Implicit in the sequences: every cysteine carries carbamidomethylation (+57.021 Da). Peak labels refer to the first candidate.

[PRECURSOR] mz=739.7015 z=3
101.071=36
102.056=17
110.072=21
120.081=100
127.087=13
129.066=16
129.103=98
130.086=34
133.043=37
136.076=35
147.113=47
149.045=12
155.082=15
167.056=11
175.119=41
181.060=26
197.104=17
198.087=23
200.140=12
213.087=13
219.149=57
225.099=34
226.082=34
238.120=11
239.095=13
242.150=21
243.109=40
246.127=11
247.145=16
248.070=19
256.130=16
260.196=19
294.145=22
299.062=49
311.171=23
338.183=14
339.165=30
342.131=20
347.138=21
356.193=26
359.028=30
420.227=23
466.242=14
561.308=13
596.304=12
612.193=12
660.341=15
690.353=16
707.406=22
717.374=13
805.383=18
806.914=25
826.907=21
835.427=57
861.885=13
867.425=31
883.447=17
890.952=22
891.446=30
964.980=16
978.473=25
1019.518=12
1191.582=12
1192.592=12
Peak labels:
147.11 y(1)+ +K
260.20 y(2)+ +I
420.23 y(3)+ +C
339.17 y(5)++ +QE
978.47 y(8)+ +PGF
596.30 y(10)++ +GR
867.43 y(15)++
243.11 b(2)+ +QN
356.19 b(3)+ +L
129.10 y(1)-H2O+
130.09 y(1)-NH3+
835.43 y(15)-CH4SO++
225.10 b(2)-H2O+
226.08 b(2)-NH3+
338.18 b(3)-H2O+
466.24 b(4)-H2O+
101.07 a(1)+
102.06 immonium E
120.08 immonium F
133.04 immonium C(cam)
Peptide call: QNLQGPM[Oxidation]LQGRPGFQECIK
Probability correct: 99%
Other contenders: nothing close
Modifications: oxidation on M7 | Theoretical neutral mass: 2216.0830 Da | Organism: Homo sapiens | Order taken from the database: Q1-N2, G5-Q9, G10-R11, P12-F14, Q15-E16

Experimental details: Sample source (organism): Homo sapiens. Recorded for this sample: material: peripheral blood mononuclear cells; treatment: untreated control; extract: cytoplasmic proteins; method: LC-MS/MS, Q Exactive. Proteins were cut into peptides with trypsin. Which fragmentation method? HCD.